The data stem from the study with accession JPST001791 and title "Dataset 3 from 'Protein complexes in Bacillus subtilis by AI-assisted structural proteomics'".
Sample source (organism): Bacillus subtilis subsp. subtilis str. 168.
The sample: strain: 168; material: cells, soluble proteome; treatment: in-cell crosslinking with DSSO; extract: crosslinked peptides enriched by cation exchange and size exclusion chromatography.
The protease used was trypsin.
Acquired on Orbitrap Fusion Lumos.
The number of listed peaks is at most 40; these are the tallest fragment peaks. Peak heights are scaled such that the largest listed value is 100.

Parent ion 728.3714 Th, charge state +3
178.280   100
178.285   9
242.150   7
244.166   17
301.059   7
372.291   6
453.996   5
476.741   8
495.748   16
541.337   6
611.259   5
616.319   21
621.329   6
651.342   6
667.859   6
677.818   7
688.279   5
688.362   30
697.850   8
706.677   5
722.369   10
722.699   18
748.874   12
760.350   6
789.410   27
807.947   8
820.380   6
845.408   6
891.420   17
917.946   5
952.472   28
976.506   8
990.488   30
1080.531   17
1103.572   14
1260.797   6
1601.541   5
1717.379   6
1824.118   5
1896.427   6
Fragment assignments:
mz,ion
244.166,y2 +PK
688.362,y8
789.410,y9 +T
952.472,y10 +Y
476.741,y10(2+)
1080.531,y11 +Q
820.380,b7
891.420,b8 +A
990.488,b9 +V
495.748,b9(2+)
1103.572,b10 +L
616.319,b11(2+) +Q
697.850,b12(2+) +Y
722.369,precursor-H2O(3+)
722.699,precursor-NH3(3+)
242.150,int. LQ
Ranking:
* IDPEHDIAVLQYTGGTTGAPK | high
Modified residues: none | Chemical formula: C96H151N25O33 | Monoisotopic mass: 2182.0906 Da | Intensity explained: 53% | Backbone bonds with an ion: 8 of 20 | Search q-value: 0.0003 | From protein: Long-chain-fatty-acid--CoA ligase (lcfA, P94547) | Position in protein: 202-222 | Precursor neutral mass: 2182.092 Da